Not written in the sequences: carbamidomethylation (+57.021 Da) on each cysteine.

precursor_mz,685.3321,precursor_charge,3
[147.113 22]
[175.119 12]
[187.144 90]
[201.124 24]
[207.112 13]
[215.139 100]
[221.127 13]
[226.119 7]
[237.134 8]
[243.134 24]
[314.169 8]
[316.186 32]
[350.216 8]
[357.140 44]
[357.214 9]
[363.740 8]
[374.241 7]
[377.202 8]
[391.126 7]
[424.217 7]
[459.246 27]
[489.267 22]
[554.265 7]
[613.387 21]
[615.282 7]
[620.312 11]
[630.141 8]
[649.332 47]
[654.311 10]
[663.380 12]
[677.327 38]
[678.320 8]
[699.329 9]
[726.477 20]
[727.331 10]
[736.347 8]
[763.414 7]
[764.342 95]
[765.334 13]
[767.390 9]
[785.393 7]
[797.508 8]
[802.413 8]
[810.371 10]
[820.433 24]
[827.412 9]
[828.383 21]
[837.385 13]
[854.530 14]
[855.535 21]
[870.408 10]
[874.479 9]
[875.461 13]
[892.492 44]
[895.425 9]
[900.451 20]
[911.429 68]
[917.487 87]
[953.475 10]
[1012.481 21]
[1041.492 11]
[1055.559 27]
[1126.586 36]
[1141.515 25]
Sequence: TLTPSGDLQETFSGMDQVK - very high
PTMs: none; Molecular formula: C87H140N22O33S; Calculated mass: 2052.9674 Da; Error: +3.4 ppm; Matched intensity: 38%; Backbone bonds with an ion: 11 of 18; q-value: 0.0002; Source protein: Presequence protease, mitochondrial (Pitrm1, Q8K411); Position in protein: 729-747; Organism: Mus musculus; Observed mass: 2052.974 Da
Ions assigned:
147.113 y1
187.144 a2
215.139 b2
316.186 b3
357.140 int. PSGD
357.214 y3-NH3
374.241 y3
391.126 int. SGMD
489.267 y4
620.312 y5
654.311 b7-H2O
677.327 y6
767.390 b8-H2O
785.393 b8
911.429 y8
1012.481 y9
1141.515 y10

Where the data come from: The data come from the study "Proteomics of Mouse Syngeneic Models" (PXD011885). The specimen is from Mus musculus. Lysis in 100 mM sodium carbonate; 20,000 g pellet as membrane fraction solubilised in RIPA; FASP digestion with trypsin/LysC; nano-LC C18 EASY-Spray column on Q Exactive, label-free (LFQ). Recorded for this sample: strain: LLCsr; tumor type: lung cancer; extract: membrane-enriched fraction. Digestion was done with trypsin. For these measurements the instrument was Q Exactive and fragmentation was done by HCD.